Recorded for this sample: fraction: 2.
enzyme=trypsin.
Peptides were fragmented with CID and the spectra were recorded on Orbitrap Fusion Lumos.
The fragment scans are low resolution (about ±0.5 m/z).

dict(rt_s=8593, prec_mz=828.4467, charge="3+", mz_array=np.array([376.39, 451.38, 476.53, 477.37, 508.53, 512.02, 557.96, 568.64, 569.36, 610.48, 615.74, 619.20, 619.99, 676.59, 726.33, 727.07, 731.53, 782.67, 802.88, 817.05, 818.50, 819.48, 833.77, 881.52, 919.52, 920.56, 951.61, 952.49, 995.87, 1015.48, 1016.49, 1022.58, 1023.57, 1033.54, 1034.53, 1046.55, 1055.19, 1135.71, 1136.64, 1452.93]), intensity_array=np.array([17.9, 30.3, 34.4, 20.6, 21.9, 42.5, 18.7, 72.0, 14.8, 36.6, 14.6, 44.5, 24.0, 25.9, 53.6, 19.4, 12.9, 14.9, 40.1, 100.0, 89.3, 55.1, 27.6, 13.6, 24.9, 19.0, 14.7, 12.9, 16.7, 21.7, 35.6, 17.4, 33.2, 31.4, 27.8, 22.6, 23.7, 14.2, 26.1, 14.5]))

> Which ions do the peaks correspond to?
376.39 (y1 +K(+229.16)), 818.50 (y5), 919.52 (y6 +T), 1033.54 (y7 +N), 731.53 (y11 2+), 802.88 (y13 2+ +AA), 1046.55 (y17 2+), 951.61 (b6), 476.53 (b6 2+), 1022.58 (b7 +A), 512.02 (b7 2+), 1135.71 (b8 +L), 568.64 (b8 2+), 619.20 (b9 2+ +T), 676.59 (b10 2+ +D), 726.33 (b11 2+ +V), 833.77 (b13 2+ +NT), 1015.48 (y7-H2O), 819.48 (y5 M+1)

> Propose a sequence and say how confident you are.
#1 (+229.16)-YLQFVAALTDVNTPDETK(+229.16) - 90%

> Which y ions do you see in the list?
y1, y5, y6, y7, y11, y13 and y17.

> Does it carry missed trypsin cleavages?
Missed cleavages: none.

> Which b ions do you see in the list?
b6, b7, b8, b9, b10, b11 and b13.